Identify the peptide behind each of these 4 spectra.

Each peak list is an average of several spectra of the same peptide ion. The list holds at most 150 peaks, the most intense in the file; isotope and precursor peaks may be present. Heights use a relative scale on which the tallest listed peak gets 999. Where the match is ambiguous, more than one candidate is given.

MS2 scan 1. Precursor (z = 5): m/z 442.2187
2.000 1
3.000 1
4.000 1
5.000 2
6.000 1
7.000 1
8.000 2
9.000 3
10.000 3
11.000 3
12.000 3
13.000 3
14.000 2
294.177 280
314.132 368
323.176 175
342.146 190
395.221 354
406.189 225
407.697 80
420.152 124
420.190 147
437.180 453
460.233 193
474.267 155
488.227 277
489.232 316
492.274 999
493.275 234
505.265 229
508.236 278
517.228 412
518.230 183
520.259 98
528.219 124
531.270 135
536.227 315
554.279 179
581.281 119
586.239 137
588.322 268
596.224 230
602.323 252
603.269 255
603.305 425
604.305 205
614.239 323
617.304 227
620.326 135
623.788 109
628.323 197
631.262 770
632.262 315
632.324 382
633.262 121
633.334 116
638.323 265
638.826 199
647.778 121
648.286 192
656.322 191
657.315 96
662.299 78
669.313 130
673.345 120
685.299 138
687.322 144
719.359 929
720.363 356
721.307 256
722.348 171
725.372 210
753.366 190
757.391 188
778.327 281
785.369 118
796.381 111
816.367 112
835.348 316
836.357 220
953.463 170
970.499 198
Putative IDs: {"GFGHHGQNPPAHGGVHQPTFK": 0.99}
Modified residues: none
Calculated monoisotopic mass: 2206.0569 Da
Stretches of unproven order: G1-H5, G6-Q7, P10-A11, G14-V15, F20-K21
Fragment ions: 294.177 (y2); 342.146 (int FGH); 395.221 (y3); 420.190 (int PAHGG); 437.180 (int HGQN); 474.267 (y4-H2O); 492.274 (y4); 493.275 (y4 isotope); 508.236 (a5); 536.227 (b5); 554.279 (y10^2); 581.281 (y11-NH3^2); 602.323 (y5-H2O); 603.305 (y5-NH3); 604.305 (y5-NH3 isotope); 620.326 (y5); 638.323 (y12^2); 638.826 (y12^2 isotope); 647.778 (b13^2); 648.286 (b13^2 isotope); 721.307 (b7); 757.391 (y6); 835.348 (b8); 836.357 (b8 isotope); 953.463 (y9-NH3); 970.499 (y9)

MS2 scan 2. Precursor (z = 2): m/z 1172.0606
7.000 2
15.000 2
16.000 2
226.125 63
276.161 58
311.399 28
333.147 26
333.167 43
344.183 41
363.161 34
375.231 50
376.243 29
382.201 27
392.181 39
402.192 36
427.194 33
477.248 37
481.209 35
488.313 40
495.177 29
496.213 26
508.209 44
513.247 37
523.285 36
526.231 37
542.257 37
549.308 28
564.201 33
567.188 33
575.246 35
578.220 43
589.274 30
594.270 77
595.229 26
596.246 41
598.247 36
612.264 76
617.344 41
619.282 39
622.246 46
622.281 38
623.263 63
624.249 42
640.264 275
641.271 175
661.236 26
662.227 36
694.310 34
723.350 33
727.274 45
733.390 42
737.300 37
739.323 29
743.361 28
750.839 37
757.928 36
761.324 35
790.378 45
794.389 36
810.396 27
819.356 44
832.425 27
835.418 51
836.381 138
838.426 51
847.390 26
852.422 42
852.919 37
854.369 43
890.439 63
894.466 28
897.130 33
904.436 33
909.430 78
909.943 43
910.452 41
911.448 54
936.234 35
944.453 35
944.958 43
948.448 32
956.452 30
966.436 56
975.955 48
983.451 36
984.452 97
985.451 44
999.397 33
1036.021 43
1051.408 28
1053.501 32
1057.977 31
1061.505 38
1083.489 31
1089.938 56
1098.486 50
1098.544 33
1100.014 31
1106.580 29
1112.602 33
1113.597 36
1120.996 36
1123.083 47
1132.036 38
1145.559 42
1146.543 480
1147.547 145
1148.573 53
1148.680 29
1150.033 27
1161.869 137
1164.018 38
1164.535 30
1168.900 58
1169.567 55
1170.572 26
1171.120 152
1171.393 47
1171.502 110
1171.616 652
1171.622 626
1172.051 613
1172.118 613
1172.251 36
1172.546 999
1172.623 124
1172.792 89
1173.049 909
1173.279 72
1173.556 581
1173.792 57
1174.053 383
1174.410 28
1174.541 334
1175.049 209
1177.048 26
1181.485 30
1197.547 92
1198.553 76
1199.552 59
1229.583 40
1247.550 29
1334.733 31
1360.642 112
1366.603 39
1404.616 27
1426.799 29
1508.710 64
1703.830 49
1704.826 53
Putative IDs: {"GSYFANPVFDVPTTDDELVTR": 0.99}
Modified residues: none
Calculated monoisotopic mass: 2342.1067 Da
Stretches of unproven order: G1-S2, Y3-A5, P12-T13, T20-R21
Fragment ions: 276.161 (y2); 333.147 (int FAN); 375.231 (y3); 382.201 (int ANPV); 488.313 (y4); 496.213 (int YFAN); 508.209 (b5-H2O); 526.231 (b5); 612.264 (a6); 617.344 (y5); 622.246 (b6-H2O); 640.264 (b6); 641.271 (b6 isotope); 737.300 (b7); 819.356 (b8-NH3); 836.381 (b8); 847.390 (y7); 852.422 (y15^2); 852.919 (y15^2 isotope); 909.430 (y16^2); 909.943 (y16^2 isotope); 910.452 (y16^2 2nd isotope); 948.448 (y8); 966.436 (b9-NH3); 983.451 (b9); 1098.486 (b10); 1100.014 (y19^2); 1146.543 (y10); 1147.547 (y10 isotope); 1172.051 (precursor^2); 1172.546 (precursor^2 isotope); 1173.049 (precursor^2 2nd isotope); 1173.556 (precursor^2 3rd isotope); 1197.547 (b11); 1198.553 (b11 isotope); 1199.552 (b11 2nd isotope); 1360.642 (y12); 1703.830 (y15); 1704.826 (y15 isotope)

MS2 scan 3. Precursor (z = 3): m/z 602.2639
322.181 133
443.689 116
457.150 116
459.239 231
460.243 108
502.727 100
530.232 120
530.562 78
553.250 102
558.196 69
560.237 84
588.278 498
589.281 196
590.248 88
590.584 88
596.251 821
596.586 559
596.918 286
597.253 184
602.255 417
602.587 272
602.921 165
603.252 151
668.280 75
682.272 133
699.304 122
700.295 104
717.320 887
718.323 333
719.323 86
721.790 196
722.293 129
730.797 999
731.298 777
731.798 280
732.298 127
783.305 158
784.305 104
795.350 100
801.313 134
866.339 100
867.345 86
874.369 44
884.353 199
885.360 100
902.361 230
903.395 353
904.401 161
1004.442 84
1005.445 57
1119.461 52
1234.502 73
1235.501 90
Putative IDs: {"ESKPEDDTWEEHFR": 0.99}
Modified residues: none
Calculated monoisotopic mass: 1803.7700 Da
Stretches of unproven order: E1-S2, F13-R14
Fragment ions: 322.181 (y2); 443.689 (y6-NH3^2); 457.150 (int PEDD); 459.239 (y3); 460.243 (y3 isotope); 502.727 (y7^2); 530.232 (y12^3); 530.562 (y12^3 isotope); 553.250 (b5-H2O); 558.196 (int PEDDT); 560.237 (y8^2); 588.278 (y4); 589.281 (y4 isotope); 596.251 (precursor-H2O^3); 596.586 (precursor-H2O^3 isotope); 596.918 (precursor-H2O^3 2nd isotope); 597.253 (precursor-H2O^3 3rd isotope); 602.255 (precursor^3); 602.587 (precursor^3 isotope); 602.921 (precursor^3 2nd isotope); 603.252 (precursor^3 3rd isotope); 668.280 (b6-H2O); 682.272 (y10^2); 699.304 (y5-H2O); 700.295 (y5-NH3); 717.320 (y5); 718.323 (y5 isotope); 719.323 (y5 2nd isotope); 721.790 (y11-H2O^2); 722.293 (y11-H2O^2 isotope); 730.797 (y11^2); 731.298 (y11^2 isotope); 731.798 (y11^2 2nd isotope); 732.298 (y11^2 3rd isotope); 783.305 (b7-H2O); 784.305 (b7-H2O isotope); 801.313 (b7); 874.369 (a8); 884.353 (b8-H2O); 885.360 (b8-H2O isotope); 902.361 (b8); 903.395 (y6); 904.401 (y6 isotope); 1004.442 (y7); 1005.445 (y7 isotope); 1119.461 (y8); 1234.502 (y9); 1235.501 (y9 isotope)

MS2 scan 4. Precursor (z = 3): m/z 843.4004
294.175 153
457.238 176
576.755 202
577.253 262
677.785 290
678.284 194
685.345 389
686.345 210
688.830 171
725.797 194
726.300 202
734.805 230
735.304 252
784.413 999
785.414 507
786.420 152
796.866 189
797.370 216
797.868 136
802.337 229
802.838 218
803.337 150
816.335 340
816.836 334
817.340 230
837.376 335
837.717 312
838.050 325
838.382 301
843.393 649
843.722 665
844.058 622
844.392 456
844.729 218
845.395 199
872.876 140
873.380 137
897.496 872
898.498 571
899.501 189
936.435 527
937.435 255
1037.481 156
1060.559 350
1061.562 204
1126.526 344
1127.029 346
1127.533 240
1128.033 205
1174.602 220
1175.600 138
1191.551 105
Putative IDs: {"FEGDKPYVTDN(deam)SNYIVDLYFK": 0.95}
Modified residues: deamidation on N11
Calculated monoisotopic mass: 2527.1795 Da
Stretches of unproven order: F1-E2, G3-K5, P6-V8, N11-S12, D17-L18, F20-K21
Fragment ions: 294.175 (y2); 457.238 (y3); 576.755 (b10^2); 577.253 (b5); 677.785 (b12^2); 678.284 (b12^2 isotope); 685.345 (y5); 686.345 (y5 isotope); 688.830 (y11^2); 725.797 (b13-H2O^2); 726.300 (b13-H2O^2 isotope); 734.805 (b13^2); 735.304 (b13^2 isotope); 784.413 (y6); 785.414 (y6 isotope); 786.420 (y6 2nd isotope); 796.866 (y13^2); 797.370 (y13^2 isotope); 797.868 (y13^2 2nd isotope); 816.335 (b14^2); 816.836 (b14^2 isotope); 817.340 (b14^2 2nd isotope); 843.393 (precursor^3); 843.722 (precursor^3 isotope); 844.058 (precursor^3 2nd isotope); 844.392 (precursor^3 3rd isotope); 872.876 (b15^2); 873.380 (b15^2 isotope); 897.496 (y7); 898.498 (y7 isotope); 899.501 (y7 2nd isotope); 936.435 (b8); 937.435 (b8 isotope); 1037.481 (b9); 1060.559 (y8); 1061.562 (y8 isotope); 1126.526 (y19^2); 1127.029 (y19^2 isotope); 1127.533 (y19^2 2nd isotope); 1128.033 (y19^2 3rd isotope); 1174.602 (y9); 1175.600 (y9 isotope)

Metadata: Sample: Zea mays. The data were collected using CID fragmentation.